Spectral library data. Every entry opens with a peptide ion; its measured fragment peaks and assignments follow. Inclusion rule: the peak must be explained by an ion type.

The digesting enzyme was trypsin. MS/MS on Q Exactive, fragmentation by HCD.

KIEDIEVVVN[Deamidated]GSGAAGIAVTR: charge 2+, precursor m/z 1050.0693
1) 175.1186, 10 [y1]
2) 214.1908, 6 [a2]
3) 229.1178, 6 [internal-DI]
4) 242.1857, 5 [b2]
5) 243.1334, 5 [internal-IE]
6) 245.0763, 5 [internal-ED]
7) 276.1661, 6 [y2]
8) 353.2174, 7 [b3-H2O]
9) 358.1601, 19 [internal-IED]
10) 371.2279, 13 [b3]
11) 446.2715, 9 [y4]
12) 468.2447, 9 [b4-H2O]
13) 486.2546, 23 [b4]
14) 487.2030, 14 [internal-EDIE]
15) 571.3441, 14 [a5]
16) 599.3389, 18 [b5]
17) 616.3777, 6 [y6]
18) 700.3856, 5 [a6]
19) 728.3813, 19 [b6]
20) 799.4523, 9 [a7]
21) 815.4719, 7 [y9]
22) 827.4490, 31 [b7]
23) 898.5244, 6 [a8]
24) 902.5049, 9 [y10]
25) 926.5172, 33 [b8]
26) 959.5250, 95 [y11]
27) 1025.5872, 16 [b9]
28) 1041.0652, 5 [p-H2O 2+]
29) 1057.5287, 6 [y12-NH3]
30) 1074.5519, 100 [y12]
31) 1140.6130, 7 [b10]
32) 1173.6206, 88 [y13]
33) 1272.6892, 61 [y14]
34) 1284.6569, 22 [b12]
35) 1371.7578, 32 [y15]
36) 1482.7866, 5 [y16-H2O]
37) 1500.7993, 33 [y16]
38) 1613.8823, 13 [y17]
39) 1728.9049, 9 [y18]
40) 1857.9526, 6 [y19]
Confidence: 98%